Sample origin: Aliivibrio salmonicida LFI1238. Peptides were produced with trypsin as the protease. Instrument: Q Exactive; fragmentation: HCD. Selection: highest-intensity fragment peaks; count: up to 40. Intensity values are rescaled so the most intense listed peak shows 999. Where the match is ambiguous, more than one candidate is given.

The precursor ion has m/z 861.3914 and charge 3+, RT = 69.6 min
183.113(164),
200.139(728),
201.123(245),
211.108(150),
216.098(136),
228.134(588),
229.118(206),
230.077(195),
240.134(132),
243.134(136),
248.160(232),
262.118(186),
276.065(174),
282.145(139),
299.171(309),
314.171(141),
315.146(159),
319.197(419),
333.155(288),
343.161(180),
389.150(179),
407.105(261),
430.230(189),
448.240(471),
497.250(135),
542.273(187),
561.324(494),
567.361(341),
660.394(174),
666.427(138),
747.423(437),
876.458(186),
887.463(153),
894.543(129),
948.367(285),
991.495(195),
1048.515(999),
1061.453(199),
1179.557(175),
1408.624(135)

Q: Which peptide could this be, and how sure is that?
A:
- NLAGWMC(cam)DILDNMGDESVIEATK - 0.99

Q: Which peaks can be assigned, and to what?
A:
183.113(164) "unassigned",
200.139(728) "a2",
201.123(245) "int. DI-CO",
211.108(150) "b2-NH3",
216.098(136) "unassigned",
228.134(588) "b2",
229.118(206) "int. DI",
230.077(195) "int. DN",
240.134(132) "unassigned",
243.134(136) "int. IE",
248.160(232) "y2",
262.118(186) "unassigned",
276.065(174) "int. C(cam)D",
282.145(139) "b3-NH3",
299.171(309) "b3",
314.171(141) "int. IEA",
315.146(159) "int. AGW",
319.197(419) "y3",
333.155(288) "unassigned",
343.161(180) "int. LDN",
389.150(179) "int. C(cam)DI",
407.105(261) "int. MC(cam)D",
430.230(189) "y4-H2O",
448.240(471) "y4",
497.250(135) "unassigned",
542.273(187) "b5",
561.324(494) "y5",
567.361(341) "unassigned",
660.394(174) "y6",
666.427(138) "unassigned",
747.423(437) "y7",
876.458(186) "unassigned",
887.463(153) "unassigned",
894.543(129) "unassigned",
948.367(285) "b8",
991.495(195) "y9",
1048.515(999) "y10",
1061.453(199) "b9",
1179.557(175) "y11",
1408.624(135) "y13"

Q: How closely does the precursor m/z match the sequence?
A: Referenced to the computed m/z of 861.3906, the error is +1.0 ppm.

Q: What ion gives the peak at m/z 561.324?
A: The m/z 561.324 peak is y5, meaning the last 5 residues (IEATK), charge 1+.

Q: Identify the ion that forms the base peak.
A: The m/z 1048.515 peak is y10, meaning the last 10 residues (GDESVIEATK), charge 1+.